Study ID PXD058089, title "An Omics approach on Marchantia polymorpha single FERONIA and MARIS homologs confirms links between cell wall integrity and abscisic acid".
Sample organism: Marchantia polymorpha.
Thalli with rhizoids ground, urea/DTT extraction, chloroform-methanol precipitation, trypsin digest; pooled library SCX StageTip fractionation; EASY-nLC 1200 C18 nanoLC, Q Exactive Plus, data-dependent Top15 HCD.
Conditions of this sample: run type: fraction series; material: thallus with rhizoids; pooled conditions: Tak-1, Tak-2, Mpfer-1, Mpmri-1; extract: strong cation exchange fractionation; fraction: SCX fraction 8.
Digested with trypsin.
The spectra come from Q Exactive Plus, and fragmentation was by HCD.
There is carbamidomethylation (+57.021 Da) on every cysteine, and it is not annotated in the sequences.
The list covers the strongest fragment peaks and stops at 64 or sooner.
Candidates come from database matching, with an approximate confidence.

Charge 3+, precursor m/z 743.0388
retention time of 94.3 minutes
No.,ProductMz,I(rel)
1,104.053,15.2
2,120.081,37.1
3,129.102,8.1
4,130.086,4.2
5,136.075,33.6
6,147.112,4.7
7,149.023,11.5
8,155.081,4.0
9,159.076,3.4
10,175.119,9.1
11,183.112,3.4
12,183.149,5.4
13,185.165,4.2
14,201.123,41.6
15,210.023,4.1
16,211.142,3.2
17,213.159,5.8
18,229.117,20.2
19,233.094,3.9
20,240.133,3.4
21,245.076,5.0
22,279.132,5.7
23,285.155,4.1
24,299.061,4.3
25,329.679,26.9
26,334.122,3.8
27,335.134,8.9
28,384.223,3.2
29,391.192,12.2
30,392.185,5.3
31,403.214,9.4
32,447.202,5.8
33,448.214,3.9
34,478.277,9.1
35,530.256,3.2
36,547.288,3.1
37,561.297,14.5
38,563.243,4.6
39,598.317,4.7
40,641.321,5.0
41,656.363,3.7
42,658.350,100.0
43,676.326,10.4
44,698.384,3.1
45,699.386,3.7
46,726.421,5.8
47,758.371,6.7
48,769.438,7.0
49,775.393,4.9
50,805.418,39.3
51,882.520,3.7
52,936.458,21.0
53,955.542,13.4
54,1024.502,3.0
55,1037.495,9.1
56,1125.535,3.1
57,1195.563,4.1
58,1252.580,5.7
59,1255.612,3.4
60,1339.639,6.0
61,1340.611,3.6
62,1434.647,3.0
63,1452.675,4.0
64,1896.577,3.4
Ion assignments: imm. M at 104.053, imm. F at 120.081, imm. Y at 136.075, internal-PG at 155.081, internal-GT at 159.076, y1+ at 175.119, internal-IV-CO at 185.165, a2+ at 201.123, internal-IV at 213.159, b2+ at 229.117, internal-TM at 233.094, internal-GNI at 285.155, y6++ at 329.679, internal-YGN at 335.134, internal-GNIV at 384.223, y3+ at 391.192, b3+ at 392.185, y7++ at 403.214, internal-LYGN at 448.214, y5+ at 561.297, b5+ at 563.243, y6-NH3+ at 641.321, y6+ at 658.350, b6+ at 676.326, b7-NH3+ at 758.371, b7+ at 775.393, y7+ at 805.418, y8+ at 936.458, y9+ at 1037.495, y11+ at 1195.563, y13+ at 1339.639
Best candidate: DLYGNIVLSGGTTMFPGISER (0.99)
Monoisotopic mass: 2226.0991 Da | Precursor error: -2.0 ppm | Matched intensity: 75% | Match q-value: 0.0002 | Neutral mass: 2226.095 Da | Residues whose order the peaks leave open: D1-L2, G4-N5, S9-G10, G11-T12, G17-I18, S19-E20